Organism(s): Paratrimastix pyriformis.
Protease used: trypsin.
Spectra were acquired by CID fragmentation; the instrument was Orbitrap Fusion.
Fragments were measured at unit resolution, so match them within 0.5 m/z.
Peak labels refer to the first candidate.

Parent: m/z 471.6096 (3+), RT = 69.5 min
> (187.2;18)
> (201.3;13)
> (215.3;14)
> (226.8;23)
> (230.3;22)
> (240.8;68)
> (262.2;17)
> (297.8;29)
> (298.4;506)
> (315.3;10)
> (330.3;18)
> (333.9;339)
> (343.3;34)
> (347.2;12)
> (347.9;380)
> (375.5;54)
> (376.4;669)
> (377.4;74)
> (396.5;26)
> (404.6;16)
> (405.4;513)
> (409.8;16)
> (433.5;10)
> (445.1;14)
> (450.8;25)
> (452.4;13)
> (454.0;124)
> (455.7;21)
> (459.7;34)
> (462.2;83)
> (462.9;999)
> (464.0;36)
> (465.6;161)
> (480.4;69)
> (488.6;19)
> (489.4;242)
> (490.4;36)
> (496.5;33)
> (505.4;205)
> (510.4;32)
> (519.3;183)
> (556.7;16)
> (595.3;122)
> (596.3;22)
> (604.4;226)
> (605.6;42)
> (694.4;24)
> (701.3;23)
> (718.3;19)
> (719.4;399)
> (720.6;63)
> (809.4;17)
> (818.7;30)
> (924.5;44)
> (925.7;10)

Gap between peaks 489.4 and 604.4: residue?
The step is 115.0; aspartate (D) has residue mass 115.0 and matches it.

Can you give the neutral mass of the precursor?
By the relation M = (m/z − 1.00728) × 3, M is 1411.807 Da.

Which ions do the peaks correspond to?
240.8 → b2++
298.4 → b3++
343.3 → b1+
347.9 → b4++
376.4 → y1+
377.4 → y1+ isotope
405.4 → b5++
454.0 → b6-H2O++
462.9 → b6++
465.6 → precursor-H2O+++
480.4 → b2+
489.4 → y2+
490.4 → y2+ isotope
510.4 → b7-H2O++
519.3 → b7++
595.3 → b3+
596.3 → b3+ isotope
604.4 → y3+
605.6 → y3+ isotope
694.4 → b4+
719.4 → y4+
720.6 → y4+ isotope
924.5 → b6+
925.7 → b6+ isotope

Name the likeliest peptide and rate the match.
(+229.16)-IHDVDDIK(+229.16), high

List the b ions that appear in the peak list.
b1, b2, b3, b4, b5, b6 and b7.

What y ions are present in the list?
y1, y2, y3 and y4.